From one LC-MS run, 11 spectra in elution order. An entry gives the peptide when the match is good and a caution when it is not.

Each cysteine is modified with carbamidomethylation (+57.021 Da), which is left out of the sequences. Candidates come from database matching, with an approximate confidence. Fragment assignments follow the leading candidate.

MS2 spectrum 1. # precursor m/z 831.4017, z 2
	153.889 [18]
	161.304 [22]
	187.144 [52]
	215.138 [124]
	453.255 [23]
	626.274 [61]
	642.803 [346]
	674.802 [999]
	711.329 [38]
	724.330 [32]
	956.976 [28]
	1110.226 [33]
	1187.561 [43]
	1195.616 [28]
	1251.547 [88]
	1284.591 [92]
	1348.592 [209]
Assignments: 1251.55 (y10), 626.27 (y10^2+), 1348.59 (y11), 674.80 (y11^2+), 724.33 (y12^2+), 215.14 (b2), 1284.59 (y11-CH4SO), 642.80 (y11-CH4SO^2+), 187.14 (a2)
Candidate peptides: {"TIVPPNSNQPYEM[+15.9949]R": "60%"}

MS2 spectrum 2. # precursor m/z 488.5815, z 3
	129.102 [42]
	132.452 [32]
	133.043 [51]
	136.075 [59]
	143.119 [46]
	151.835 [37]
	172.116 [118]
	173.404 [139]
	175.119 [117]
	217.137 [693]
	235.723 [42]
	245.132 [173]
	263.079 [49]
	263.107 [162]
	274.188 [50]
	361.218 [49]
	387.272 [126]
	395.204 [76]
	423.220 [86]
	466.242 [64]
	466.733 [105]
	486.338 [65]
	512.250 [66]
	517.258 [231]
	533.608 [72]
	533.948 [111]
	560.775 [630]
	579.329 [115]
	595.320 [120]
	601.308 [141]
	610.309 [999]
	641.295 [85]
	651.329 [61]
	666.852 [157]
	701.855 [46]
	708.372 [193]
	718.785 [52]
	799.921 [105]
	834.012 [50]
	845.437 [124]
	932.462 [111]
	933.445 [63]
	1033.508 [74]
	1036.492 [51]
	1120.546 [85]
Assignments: 175.12 (y1), 395.20 (y3), 466.24 (y4), 579.33 (y5), 708.37 (y6), 845.44 (y7), 423.22 (y7^2+), 932.46 (y8), 466.73 (y8^2+), 1033.51 (y9), 517.26 (y9^2+), 1120.55 (y10), 560.78 (y10^2+), 610.31 (y11^2+), 666.85 (y12^2+), 245.13 (b2), 601.31 (b6-H2O), 217.14 (a2), 136.08 (immonium Y)
Candidate peptides: {"MIVSTSHELAGYR": "99%"}

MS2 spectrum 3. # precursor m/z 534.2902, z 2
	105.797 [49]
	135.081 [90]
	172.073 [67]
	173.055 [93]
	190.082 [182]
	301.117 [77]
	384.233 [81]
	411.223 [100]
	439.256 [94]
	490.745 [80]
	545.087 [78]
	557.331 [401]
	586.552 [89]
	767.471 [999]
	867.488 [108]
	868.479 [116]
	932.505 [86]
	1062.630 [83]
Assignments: 557.33 (y5), 767.47 (y7), 384.23 (y7^2+), 173.06 (b2), 301.12 (b3), 439.26 (y8-H2O^2+), 411.22 (int(LPEA))
Candidate peptides: {"DGQPLPEALK": "90%"}

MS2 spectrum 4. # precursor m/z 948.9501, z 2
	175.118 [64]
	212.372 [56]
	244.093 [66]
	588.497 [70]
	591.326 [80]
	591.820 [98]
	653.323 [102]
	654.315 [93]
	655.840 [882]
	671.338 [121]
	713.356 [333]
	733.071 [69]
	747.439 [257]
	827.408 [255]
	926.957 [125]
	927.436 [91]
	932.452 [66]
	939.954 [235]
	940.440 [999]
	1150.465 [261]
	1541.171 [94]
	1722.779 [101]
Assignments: 175.12 (y1), 747.44 (y7), 591.33 (y10^2+), 655.84 (y11^2+), 713.36 (y12^2+), 827.41 (y14^2+), 244.09 (b2), 1150.47 (b9), 1722.78 (b15), 939.95 (prec-H2O^2+), 940.44 (prec-NH3^2+)
Candidate peptides: {"NEIDDERYDTATSLVR": "90%"}

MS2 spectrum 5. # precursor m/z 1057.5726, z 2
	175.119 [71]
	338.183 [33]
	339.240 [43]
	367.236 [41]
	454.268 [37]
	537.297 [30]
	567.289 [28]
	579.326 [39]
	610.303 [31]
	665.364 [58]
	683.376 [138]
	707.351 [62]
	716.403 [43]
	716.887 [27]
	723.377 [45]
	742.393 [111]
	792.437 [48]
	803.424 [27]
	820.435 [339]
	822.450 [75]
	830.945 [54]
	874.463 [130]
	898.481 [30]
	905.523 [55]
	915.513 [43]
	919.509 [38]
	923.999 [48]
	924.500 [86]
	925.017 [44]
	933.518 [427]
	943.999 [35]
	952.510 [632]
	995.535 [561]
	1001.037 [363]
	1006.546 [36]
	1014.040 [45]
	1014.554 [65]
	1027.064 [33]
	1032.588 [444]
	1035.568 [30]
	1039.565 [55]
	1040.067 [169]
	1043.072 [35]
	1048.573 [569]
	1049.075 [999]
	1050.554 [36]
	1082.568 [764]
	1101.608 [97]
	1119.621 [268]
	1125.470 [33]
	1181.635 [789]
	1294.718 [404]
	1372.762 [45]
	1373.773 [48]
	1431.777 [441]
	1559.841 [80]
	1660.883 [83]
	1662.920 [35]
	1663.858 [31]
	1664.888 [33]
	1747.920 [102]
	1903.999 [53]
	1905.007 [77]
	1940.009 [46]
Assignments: 175.12 (y1), 338.18 (y2), 579.33 (y4), 742.39 (y5), 898.48 (y7), 995.54 (y8), 1082.57 (y9), 1181.64 (y10), 1294.72 (y11), 1431.78 (y12), 1559.84 (y13), 1660.88 (y14), 830.95 (y14^2+), 1747.92 (y15), 874.46 (y15^2+), 924.00 (y16^2+), 1904.00 (y17), 952.51 (y17^2+), 1001.04 (y18^2+), 367.24 (b4), 454.27 (b5), 683.38 (b7), 820.44 (b8), 933.52 (b9), 1032.59 (b10), 1119.62 (b11), 1372.76 (b14), 944.00 (y17-NH3^2+), 665.36 (b7-H2O), 915.51 (b9-H2O), 1101.61 (b11-H2O), 339.24 (a4), 792.44 (a8), 905.52 (a9), 1048.57 (prec-H2O^2+), 1049.08 (prec-NH3^2+), 924.50 (y16^2+ isotope), 1373.77 (b14 isotope), 1905.01 (y17 isotope)
Candidate peptides: {"LPGVSTQHIVSPGVYQLYR": "99%"}

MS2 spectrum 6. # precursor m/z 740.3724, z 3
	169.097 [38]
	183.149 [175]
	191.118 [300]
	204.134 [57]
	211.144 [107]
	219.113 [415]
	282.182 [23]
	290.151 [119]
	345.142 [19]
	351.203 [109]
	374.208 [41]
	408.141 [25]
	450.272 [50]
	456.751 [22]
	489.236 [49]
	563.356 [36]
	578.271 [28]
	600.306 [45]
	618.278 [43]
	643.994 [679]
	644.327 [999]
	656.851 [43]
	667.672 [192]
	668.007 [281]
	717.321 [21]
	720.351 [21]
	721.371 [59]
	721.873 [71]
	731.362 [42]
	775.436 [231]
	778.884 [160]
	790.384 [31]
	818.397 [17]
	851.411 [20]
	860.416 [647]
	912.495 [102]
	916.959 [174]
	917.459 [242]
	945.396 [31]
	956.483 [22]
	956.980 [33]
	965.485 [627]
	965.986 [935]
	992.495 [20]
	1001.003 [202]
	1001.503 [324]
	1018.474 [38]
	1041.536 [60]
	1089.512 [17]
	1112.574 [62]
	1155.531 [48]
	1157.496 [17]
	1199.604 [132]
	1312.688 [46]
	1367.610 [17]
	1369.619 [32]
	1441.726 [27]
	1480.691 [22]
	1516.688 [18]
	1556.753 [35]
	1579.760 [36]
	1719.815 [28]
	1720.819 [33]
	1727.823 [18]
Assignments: 204.13 (y2), 351.20 (y3), 450.27 (y4), 563.36 (y5), 282.18 (y5^2+), 775.44 (y7), 912.50 (y8), 456.75 (y8^2+), 1041.54 (y9), 1112.57 (y10), 1199.60 (y11), 600.31 (y11^2+), 1312.69 (y12), 656.85 (y12^2+), 1441.73 (y13), 721.37 (y13^2+), 1556.75 (y14), 778.88 (y14^2+), 1719.82 (y15), 860.42 (y15^2+), 916.96 (y16^2+), 965.49 (y17^2+), 643.99 (y17^3+), 1001.00 (y18^2+), 667.67 (y18^3+), 219.11 (b2), 290.15 (b3), 851.41 (y15-H2O^2+), 956.48 (y17-H2O^2+), 956.98 (y17-NH3^2+), 992.50 (y18-NH3^2+), 191.12 (a2), 169.10 (int(AP)), 183.15 (int(PI-CO)), 211.14 (int(PI)), 374.21 (int(PIY)), 408.14 (int(YDE)), 489.24 (int(PIYD)), 618.28 (int(PIYDE)), 731.36 (int(PIYDEL)), 644.33 (y17^3+ isotope), 668.01 (y18^3+ isotope), 721.87 (y13^2+ isotope), 917.46 (y16^2+ isotope), 965.99 (y17^2+ isotope), 1001.50 (y18^2+ isotope), 1720.82 (y15 isotope)
Candidate peptides: {"AFAPIYDELSAEHPDIVFGK": "99%"}

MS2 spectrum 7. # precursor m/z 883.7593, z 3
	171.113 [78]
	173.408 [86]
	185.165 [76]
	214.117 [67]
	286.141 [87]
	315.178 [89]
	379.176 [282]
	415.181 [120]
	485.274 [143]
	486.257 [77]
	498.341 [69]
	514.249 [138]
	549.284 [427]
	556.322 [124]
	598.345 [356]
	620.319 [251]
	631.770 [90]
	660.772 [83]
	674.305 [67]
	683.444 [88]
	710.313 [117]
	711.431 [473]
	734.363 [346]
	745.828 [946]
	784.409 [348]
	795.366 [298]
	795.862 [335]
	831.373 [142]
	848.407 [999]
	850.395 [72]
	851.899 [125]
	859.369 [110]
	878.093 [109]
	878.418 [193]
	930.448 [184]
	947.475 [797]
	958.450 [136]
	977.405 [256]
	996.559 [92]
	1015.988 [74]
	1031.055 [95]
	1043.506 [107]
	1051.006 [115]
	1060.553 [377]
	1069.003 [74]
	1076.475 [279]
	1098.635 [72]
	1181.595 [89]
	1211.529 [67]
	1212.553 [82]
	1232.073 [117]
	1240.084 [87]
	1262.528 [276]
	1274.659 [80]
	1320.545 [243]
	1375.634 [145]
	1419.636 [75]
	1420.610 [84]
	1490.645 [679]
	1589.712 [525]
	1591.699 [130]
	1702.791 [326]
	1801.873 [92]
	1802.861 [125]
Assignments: 379.18 (y3), 549.28 (y5), 620.32 (y6), 734.36 (y7), 848.41 (y8), 947.48 (y9), 1060.55 (y10), 1274.66 (y12), 1240.08 (y22^2+), 171.11 (b2), 286.14 (b3), 415.18 (b4), 514.25 (b5), 1076.48 (b9), 1262.53 (b11), 631.77 (b11^2+), 1375.63 (b12), 1490.65 (b13), 745.83 (b13^2+), 1589.71 (b14), 795.37 (b14^2+), 1702.79 (b15), 851.90 (b15^2+), 1801.87 (b16), 958.45 (b17^2+), 1051.01 (b19^2+), 315.18 (y3-CH4SO), 556.32 (y6-CH4SO), 784.41 (y8-CH4SO), 831.37 (y8-NH3), 930.45 (y9-NH3), 996.56 (y10-CH4SO), 486.26 (a5), 878.09 (prec-NH3^3+), 214.12 (int(VN)), 795.86 (b14^2+ isotope)
Candidate peptides: {"AVDEVYDHFGELDVLVNNAGIGM[+15.9949]R": "99%"}

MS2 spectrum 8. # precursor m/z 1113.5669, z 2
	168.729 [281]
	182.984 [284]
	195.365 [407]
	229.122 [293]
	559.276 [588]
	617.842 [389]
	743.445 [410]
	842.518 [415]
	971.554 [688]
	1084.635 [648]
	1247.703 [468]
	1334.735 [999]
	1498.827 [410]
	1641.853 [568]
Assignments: 743.45 (y6), 842.52 (y7), 971.55 (y8), 1084.64 (y9), 1247.70 (y10), 1334.74 (y11), 1641.85 (y14)
Candidate peptides: {"AVIDADGSYSYLEVQDLVLR": "90%"}

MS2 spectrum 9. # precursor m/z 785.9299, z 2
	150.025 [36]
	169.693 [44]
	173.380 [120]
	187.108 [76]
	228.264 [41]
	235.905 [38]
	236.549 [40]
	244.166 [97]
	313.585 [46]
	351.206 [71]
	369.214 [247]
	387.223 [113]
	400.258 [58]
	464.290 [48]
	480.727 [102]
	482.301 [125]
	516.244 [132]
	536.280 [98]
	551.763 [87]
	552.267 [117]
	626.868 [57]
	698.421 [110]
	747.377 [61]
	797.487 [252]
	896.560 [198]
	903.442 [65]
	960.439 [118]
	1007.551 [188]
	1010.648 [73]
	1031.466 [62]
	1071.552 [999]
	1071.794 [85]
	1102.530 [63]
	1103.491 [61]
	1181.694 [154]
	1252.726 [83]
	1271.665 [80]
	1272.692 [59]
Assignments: 400.26 (y4), 747.38 (y7), 1071.55 (y11), 536.28 (y11^2+), 1271.67 (y13), 187.11 (b2), 387.22 (b4), 1007.55 (y11-CH4SO), 369.21 (b4-H2O), 482.30 (b5-H2O)
Candidate peptides: {"SVISLPAGVAEM[+15.9949]PVGK": "90%"}

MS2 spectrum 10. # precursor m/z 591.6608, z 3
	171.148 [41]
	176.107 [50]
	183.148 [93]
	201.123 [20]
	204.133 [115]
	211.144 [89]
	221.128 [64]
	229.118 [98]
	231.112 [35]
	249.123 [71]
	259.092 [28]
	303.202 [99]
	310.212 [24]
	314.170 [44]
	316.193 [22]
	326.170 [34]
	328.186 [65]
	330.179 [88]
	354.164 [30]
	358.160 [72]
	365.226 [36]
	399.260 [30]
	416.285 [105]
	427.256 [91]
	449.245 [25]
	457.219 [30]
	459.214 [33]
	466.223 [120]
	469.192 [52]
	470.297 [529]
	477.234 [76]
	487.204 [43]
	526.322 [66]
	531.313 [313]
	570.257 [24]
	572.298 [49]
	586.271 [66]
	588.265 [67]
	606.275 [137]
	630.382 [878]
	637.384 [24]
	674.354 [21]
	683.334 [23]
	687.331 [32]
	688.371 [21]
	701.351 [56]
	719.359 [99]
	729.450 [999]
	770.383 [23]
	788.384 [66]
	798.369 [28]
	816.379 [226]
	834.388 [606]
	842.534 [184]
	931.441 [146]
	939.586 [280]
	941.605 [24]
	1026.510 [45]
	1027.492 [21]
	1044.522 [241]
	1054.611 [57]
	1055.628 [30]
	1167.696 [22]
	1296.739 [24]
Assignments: 204.13 (y2), 303.20 (y3), 416.29 (y4), 531.31 (y5), 630.38 (y6), 729.45 (y7), 365.23 (y7^2+), 842.53 (y8), 939.59 (y9), 470.30 (y9^2+), 1054.61 (y10), 1167.70 (y11), 1296.74 (y12), 249.12 (b2), 477.23 (b4), 606.28 (b5), 719.36 (b6), 834.39 (b7), 931.44 (b8), 1044.52 (b9), 399.26 (y4-NH3), 231.11 (b2-H2O), 330.18 (b3-H2O), 588.27 (b5-H2O), 701.35 (b6-H2O), 816.38 (b7-H2O), 1026.51 (b9-H2O), 221.13 (a2), 183.15 (int(PL-CO)), 201.12 (int(TV)), 211.14 (int(PL)), 229.12 (int(VE)), 259.09 (int(EE)), 310.21 (int(PLV)), 314.17 (int(VVD)), 326.17 (int(LDP)), 328.19 (int(VDL)), 358.16 (int(VEE)), 427.26 (int(LVVD)), 487.20 (int(EELD))
Candidate peptides: {"FTVEELDPLVVDLVGK": "99%"}

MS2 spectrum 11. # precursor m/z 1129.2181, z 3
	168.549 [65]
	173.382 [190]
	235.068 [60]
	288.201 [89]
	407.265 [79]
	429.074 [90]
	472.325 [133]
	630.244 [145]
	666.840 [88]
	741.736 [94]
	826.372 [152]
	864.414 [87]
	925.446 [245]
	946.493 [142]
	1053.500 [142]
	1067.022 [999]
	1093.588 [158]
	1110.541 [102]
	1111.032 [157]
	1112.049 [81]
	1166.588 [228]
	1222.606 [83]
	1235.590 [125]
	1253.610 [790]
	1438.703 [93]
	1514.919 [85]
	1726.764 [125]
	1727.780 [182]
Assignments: 288.20 (y2), 472.33 (y4), 946.49 (y8), 1093.59 (y9), 1726.76 (y14), 1067.02 (y18^2+), 1110.54 (y19^2+), 630.24 (b6), 826.37 (b8), 925.45 (b9), 1053.50 (b10), 1166.59 (b11), 1253.61 (b12), 1222.61 (y21-NH3^2+), 1235.59 (b12-H2O), 666.84 (b13-H2O^2+), 407.27 (int(PPLV)), 1727.78 (y14 isotope)
Candidate peptides: {"ADDRGDPVVQLSPPLVCESEQFDEMVAILR": "90%"}

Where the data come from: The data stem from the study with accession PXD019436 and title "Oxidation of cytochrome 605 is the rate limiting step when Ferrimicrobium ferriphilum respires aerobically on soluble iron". Source species: Ferrimicrobium acidiphilum DSM 19497. Sample conditions: strain: DSM 19497; material: cells. The protease used was trypsin. The spectra come from Orbitrap Fusion, and fragmentation was by HCD.